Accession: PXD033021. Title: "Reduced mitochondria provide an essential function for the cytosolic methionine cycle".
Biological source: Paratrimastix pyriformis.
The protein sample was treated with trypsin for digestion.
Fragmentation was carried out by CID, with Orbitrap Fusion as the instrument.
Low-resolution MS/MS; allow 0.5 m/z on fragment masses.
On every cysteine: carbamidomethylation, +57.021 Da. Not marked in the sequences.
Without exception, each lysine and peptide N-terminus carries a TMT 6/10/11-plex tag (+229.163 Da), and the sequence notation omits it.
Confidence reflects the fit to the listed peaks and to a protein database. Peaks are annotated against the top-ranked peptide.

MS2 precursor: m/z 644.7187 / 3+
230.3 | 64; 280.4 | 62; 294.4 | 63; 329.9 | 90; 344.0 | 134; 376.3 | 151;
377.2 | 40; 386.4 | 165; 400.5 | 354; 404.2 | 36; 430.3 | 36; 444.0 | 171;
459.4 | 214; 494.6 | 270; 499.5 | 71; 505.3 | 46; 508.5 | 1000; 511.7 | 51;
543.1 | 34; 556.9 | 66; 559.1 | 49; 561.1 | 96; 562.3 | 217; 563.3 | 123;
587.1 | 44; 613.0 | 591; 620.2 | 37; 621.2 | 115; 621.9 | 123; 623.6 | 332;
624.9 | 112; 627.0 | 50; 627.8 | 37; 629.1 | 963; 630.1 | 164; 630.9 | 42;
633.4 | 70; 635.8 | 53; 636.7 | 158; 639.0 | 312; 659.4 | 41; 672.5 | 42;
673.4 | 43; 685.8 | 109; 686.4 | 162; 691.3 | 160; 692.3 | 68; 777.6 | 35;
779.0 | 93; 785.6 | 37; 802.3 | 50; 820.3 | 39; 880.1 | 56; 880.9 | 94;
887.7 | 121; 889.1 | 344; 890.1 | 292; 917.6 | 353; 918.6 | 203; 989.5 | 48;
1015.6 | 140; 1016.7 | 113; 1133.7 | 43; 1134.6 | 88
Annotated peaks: 376.3 [y1] | 562.3 [y2] | 691.3 [y3] | 820.3 [y4] | 917.6 [y5] | 459.4 [y5++] | 1133.7 [y7] | 623.6 [y8++] | 344.0 [b2++] | 400.5 [b3++] | 444.0 [b4++] | 1015.6 [b5] | 508.5 [b5++] | 556.9 [b6++] | 621.2 [b7++] | 685.8 [b8++] | 779.0 [b9++] | 802.3 [y4-H2O] | 499.5 [b5-H2O++] | 639.0 [prec-H2O+++] | 377.2 [y1 isotope] | 692.3 [y3 isotope] | 918.6 [y5 isotope] | 1016.7 [b5 isotope]
Assignment: KVISEPEEWK
Confidence in the match: 0.99
Modified residues: only the fixed ones | Elemental formula: C81[13C]12H149N16[15N]3O24 | Calculated mass: 1931.1336 Da | Precursor error: +0.3 ppm | Cleavages seen: 8 of 9 | Precursor neutral mass: 1931.134 Da | Termini: one end was not made by the enzyme